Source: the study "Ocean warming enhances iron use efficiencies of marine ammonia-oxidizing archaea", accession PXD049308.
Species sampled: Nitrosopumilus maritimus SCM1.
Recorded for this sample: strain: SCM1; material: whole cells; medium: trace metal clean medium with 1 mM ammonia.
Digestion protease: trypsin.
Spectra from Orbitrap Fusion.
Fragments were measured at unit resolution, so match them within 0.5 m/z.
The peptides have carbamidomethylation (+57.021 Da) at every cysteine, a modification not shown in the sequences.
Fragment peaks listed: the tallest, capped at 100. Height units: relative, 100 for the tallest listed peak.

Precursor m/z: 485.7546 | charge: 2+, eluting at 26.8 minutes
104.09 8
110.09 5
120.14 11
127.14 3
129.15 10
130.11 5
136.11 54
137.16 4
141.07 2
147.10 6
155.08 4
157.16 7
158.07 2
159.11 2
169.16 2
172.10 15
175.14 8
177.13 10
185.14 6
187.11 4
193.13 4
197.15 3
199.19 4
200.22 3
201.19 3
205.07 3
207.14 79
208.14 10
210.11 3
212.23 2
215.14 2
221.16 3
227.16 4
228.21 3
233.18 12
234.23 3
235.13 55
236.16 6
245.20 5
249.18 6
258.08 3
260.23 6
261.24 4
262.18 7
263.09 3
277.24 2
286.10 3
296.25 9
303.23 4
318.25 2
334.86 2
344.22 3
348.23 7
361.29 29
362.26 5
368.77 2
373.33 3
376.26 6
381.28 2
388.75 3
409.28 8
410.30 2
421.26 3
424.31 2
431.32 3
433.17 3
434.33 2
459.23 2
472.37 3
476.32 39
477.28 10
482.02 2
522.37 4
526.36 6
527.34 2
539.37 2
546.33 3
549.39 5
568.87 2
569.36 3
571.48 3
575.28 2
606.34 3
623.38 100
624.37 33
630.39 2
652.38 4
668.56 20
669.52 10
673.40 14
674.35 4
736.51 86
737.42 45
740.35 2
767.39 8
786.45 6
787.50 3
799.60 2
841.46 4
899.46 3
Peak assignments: 623.38 y5 | 736.51 y6 | 207.14 a2 | 235.13 b2 | 136.11 Imm-Y | 737.42 y6 isotope | 476.32 y4 | 624.37 y5 isotope | 361.29 y3 | 120.14 Imm-F | 175.14 y1 | 348.23 b3 | 262.18 y2 | 157.16 y1-H2O | 245.20 y2-NH3 | 362.26 y3 isotope | 344.22 y3-NH3 | 899.46 y7 | 606.34 y5-NH3 | 459.23 y4-NH3
Potential peptides:
#1 AYLFDVSR [almost certain, 99%]
Matched intensity: 61%; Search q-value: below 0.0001; Organism: Nitrosopumilus maritimus; Precursor neutral mass: 969.495 Da; Order not shown by the fragments: none